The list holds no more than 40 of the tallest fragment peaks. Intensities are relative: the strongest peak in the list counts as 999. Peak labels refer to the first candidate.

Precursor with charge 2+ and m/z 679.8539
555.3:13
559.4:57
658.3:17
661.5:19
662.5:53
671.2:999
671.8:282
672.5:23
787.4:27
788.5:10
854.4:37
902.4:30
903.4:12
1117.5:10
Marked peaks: 787.4 = y7 | 902.4 = y8 | 555.3 = b5-NH3 | 671.2 = prec-H2O^2 | 671.8 = prec-NH3^2 | 788.5 = y7 isotope | 903.4 = y8 isotope
Putative peptide: QLSKDEVGQQAR
P(correct): 0.90
Backbone bonds with an ion: 2 of 11
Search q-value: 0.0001
Measured neutral mass: 1357.693 Da
Residues whose order the peaks leave open: Q1-K4, E6-R12

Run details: Sampled organism(s): Magallana gigas. Sample conditions: material: gill mitochondria; extract: phosphoprotein-enriched mitochondrial proteins. Proteolysis was carried out with trypsin. The fragment scans are low resolution (about ±0.5 m/z).